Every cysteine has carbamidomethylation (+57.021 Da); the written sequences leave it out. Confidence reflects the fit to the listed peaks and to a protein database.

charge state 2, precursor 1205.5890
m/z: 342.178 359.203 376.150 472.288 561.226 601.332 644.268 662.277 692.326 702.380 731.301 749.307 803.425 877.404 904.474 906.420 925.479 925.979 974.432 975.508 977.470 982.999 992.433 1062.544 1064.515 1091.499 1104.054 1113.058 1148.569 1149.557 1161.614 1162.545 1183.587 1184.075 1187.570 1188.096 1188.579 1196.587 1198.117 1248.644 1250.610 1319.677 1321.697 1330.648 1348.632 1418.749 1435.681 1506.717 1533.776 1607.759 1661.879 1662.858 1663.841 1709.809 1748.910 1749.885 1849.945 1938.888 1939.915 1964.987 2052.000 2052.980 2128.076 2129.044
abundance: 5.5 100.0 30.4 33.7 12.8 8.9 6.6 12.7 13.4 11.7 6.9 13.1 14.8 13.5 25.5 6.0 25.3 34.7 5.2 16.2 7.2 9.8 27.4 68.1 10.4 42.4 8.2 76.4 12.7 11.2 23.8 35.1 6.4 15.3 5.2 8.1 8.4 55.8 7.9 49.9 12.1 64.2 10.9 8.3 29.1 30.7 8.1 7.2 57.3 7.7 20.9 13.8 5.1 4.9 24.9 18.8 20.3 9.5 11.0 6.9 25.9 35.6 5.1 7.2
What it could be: {"GGAPYDTSKDVASVSATTTEIPSR": 0.99}
Mods: none
Calculated monoisotopic mass: 2409.1660 Da
Explained intensity: 85%
Cleavages seen: 20 of 23
Source protein: DUF2911 domain-containing protein (MXAN_6196, Q1CZ46)
Position in protein: 125-148
Measured neutral mass: 2409.163 Da
Marked peaks:
342.178: y3-NH3
359.203: y3
376.150: int. PYD
472.288: y4
561.226: b6
601.332: y5
644.268: b7-H2O
662.277: b7
692.326: int. PYDTSK
702.380: y6
731.301: b8-H2O
749.307: b8
803.425: y7
877.404: b9
904.474: y8
925.479: y18^2
925.979: y18^2 M+1
974.432: b10-H2O
975.508: y9
982.999: y19^2
992.433: b10
1062.544: y10
1064.515: y20^2
1091.499: b11
1104.054: y21-H2O^2
1113.058: y21^2
1148.569: y22^2
1161.614: y11
1162.545: b12
1196.587: prec-H2O^2
1248.644: y12
1319.677: y13
1330.648: b14-H2O
1348.632: b14
1418.749: y14
1435.681: b15
1506.717: b16
1533.776: y15
1607.759: b17
1661.879: y16
1748.910: y17
1849.945: y18
1938.888: b20
1964.987: y19
2052.000: b21
2128.076: y20

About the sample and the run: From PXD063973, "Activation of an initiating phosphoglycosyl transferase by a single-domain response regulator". Organism of origin: Myxococcus xanthus DK 1622. The sample: strain: DK1622 background; material: cells. Digestion of the proteins employed trypsin. MS instrument: Orbitrap Exploris 480 | fragmentation: HCD.